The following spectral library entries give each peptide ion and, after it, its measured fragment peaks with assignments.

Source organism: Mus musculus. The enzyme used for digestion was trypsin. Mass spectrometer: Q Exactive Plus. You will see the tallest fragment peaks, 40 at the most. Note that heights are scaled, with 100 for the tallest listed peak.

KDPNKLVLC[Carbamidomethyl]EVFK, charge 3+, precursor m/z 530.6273
129.102;100 y(1)-H2O
795.405;59 y(6)
894.474;54 y(7)
682.320;38 y(5)
294.181;35 y(2)
147.113;33 y(1)
120.081;32 immonium F
340.198;29 int(PNK)
226.118;28 b(2)-H2O
587.350;25
1007.557;23 y(8)
583.319;22 b(5)
130.086;22 y(1)-NH3
227.102;19 b(2)-NH3
244.129;18 b(2)
502.232;18 int(VLC[Carbamidomethyl]E)
212.103;18 int(PN)
185.165;18 int(LV-CO)
173.128;18
453.280;17 int(PNKL)
209.092;17
743.439;15
389.149;15 int(C[Carbamidomethyl]EV)
393.250;13 y(3)
435.273;13
323.170;13 b(3)-H2O
403.164;12 int(LC[Carbamidomethyl]E)
290.080;12 int(C[Carbamidomethyl]E)
143.118;11
522.290;11 y(4)
455.225;10 b(4)
201.123;10
552.353;10 int(PNKLV)
673.882;10 y(11) 2+
375.097;9
345.224;9
858.470;9
274.122;9 int(LC[Carbamidomethyl])
213.159;9 int(LV)
175.119;8
Confidence in the match: 99%

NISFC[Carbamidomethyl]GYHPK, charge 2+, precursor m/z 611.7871
200.139;100 a(2)
86.097;76 immonium L/I
995.436;36 y(8)
136.076;26 immonium Y
110.072;23 immonium H
228.134;21 b(2)
129.102;19 y(1)-H2O
244.165;18 y(2)
356.072;16
183.113;15 int(IS-H2O)
120.081;15 immonium F
752.276;15
155.118;15
355.069;14
908.404;14 y(7)
147.112;13 y(1)
175.119;11
761.337;11 y(6)
828.452;10
601.311;8 y(5)
101.071;8
724.277;8
141.102;5
357.065;5
201.124;5 int(IS)
381.223;4 y(3)
88.040;4
207.112;4
315.165;4 b(3)
199.180;4
616.264;4
133.043;3 immonium C(cam)
181.097;3
330.181;3
665.249;3
267.107;3
242.150;3
227.171;3
874.458;3
734.269;3
Confidence in the match: 99%

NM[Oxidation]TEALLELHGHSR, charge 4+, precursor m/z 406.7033
456.231;100 y(4)
199.181;96 int(LL-CO)
586.203;92
175.119;69 y(1)
297.149;60 y(5) 2+
593.289;56 y(5)
278.155;52
212.103;42
262.086;42 b(2)
584.275;37
588.311;35
215.139;32 int(LE-CO)
129.102;32
504.257;32
699.287;31
474.755;30 y(8) 2+
243.134;28 int(LE)
632.803;28
706.373;25 y(6)
353.691;25 y(6) 2+
147.113;24
120.081;23
563.213;22 b(5)
555.314;22
418.211;21 y(7) 2+
201.124;20
399.208;19 y(3)
409.206;19 y(7)-H2O 2+
492.176;17 b(4)
251.150;17 int(LH)
227.176;17 int(LL)
325.189;16
115.087;16
545.201;16 b(5)-H2O
432.257;15
230.096;15
309.058;15
288.203;14
199.108;14
136.076;14
Confidence in the match: 99%

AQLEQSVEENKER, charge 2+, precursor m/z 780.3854
200.103;100 b(2)
990.485;63 y(8)
1118.545;41 y(9)
1247.587;38 y(10)
1360.671;33 y(11)
804.383;33 y(6)
313.187;28 b(3)
903.454;25 y(7)
183.076;25 b(2)-NH3
675.341;15 y(5)
1101.522;15 y(9)-NH3
243.134;14 int(LE)
546.300;14 y(4)
175.119;12 y(1)
680.837;11 y(11) 2+
442.230;11 b(4)
371.193;8 int(QLE)
304.161;7 y(2)
1230.565;7 y(10)-NH3
1229.581;6 y(10)-H2O
1100.535;5 y(9)-H2O
258.108;5 int(EQ)
657.326;4 b(6)
215.139;4 int(LE-CO)
973.466;4 y(8)-NH3
414.235;4 a(4)
166.050;4
551.263;4 y(9)-NH3 2+
432.256;4 y(3)
771.876;4 precursor-NH3 2+
1343.653;3 y(11)-NH3
615.294;3 y(10)-H2O 2+
172.108;3 a(2)
1212.552;2
327.129;2
736.359;2 y(12)-NH3 2+
786.372;2 y(6)-H2O
553.264;2 b(5)-NH3
354.167;2
242.150;2 int(QL)
Confidence in the match: 99%